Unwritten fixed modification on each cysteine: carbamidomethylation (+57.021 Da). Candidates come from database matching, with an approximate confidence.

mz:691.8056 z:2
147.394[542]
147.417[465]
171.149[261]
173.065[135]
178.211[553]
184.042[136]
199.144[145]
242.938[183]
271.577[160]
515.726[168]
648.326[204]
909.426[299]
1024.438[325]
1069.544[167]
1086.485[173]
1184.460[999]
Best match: VVCDTCASESVR
Estimated confidence: strong, 90%
Molecular formula: C53H91N17O22S2 | Precursor mass error: +0.0 ppm | Bonds covered: 4 of 11 | Species: Trichoplusia ni | Measured neutral mass: 1381.597 Da | Order not fixed by the main ion series: T5-C6, A7-R12
Matched peaks:
| m/z | ion |
|---|---|
| 1184.460 | y10 |
| 1024.438 | y9 |
| 909.426 | y8 |
| 171.149 | a2 |
| 648.326 | y6 |
| 199.144 | b2 |

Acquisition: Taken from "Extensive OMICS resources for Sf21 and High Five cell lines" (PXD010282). The study's record names Spodoptera frugiperda and Trichoplusia ni. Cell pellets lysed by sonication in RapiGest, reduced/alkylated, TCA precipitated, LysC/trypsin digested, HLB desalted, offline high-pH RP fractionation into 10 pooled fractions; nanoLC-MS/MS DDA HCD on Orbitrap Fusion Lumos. Recorded for this sample: strain: High Five; material: cells; extract: tryptic peptides, high pH reversed-phase prefractionated; method: MaxQuant Andromeda peak list, HCD FTMS. Cleaved with trypsin. The peak lists were processed by MaxQuant, which moves fragments of known charge to their 1+ m/z.